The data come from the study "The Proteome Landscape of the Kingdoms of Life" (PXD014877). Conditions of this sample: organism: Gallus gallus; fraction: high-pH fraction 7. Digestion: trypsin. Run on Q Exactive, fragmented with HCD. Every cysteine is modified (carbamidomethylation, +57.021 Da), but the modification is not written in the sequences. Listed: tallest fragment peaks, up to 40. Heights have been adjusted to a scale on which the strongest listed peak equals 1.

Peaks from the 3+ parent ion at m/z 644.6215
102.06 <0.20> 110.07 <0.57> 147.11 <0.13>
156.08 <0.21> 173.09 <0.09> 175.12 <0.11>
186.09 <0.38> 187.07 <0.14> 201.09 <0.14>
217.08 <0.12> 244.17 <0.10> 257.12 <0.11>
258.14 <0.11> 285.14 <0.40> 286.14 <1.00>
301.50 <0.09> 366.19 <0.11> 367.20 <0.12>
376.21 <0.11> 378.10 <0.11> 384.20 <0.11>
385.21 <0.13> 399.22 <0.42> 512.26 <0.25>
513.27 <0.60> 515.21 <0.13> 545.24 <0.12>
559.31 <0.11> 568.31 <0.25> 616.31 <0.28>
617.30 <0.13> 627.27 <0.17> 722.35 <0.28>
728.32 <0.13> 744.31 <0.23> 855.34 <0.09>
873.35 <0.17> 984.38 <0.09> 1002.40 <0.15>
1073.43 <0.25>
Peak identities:
156.08 → y1+
515.21 → y4+
744.31 → y6+
873.35 → y7+
1002.40 → y8+
1073.43 → y9+
186.09 → b2+
257.12 → b3+
855.34 → y7-H2O+
984.38 → y8-H2O+
627.27 → b7-H2O+
728.32 → b8-H2O+
102.06 → E immonium
110.07 → H immonium
Top hit: ANASATETIAEETQEETH
Reliability: strong, 90%
Not ruled out: none found
Molecular formula: C77H122N22O36 | Calculated mass: 1930.8392 Da | Precursor mass error: +1.8 ppm | Bond coverage: 8 of 17 | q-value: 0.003 | Neutral mass: 1930.843 Da | Cleavage: one end was not made by the enzyme | Residues whose order the peaks leave open: A1-N2, S4-I9, T13-Q14, E15-T17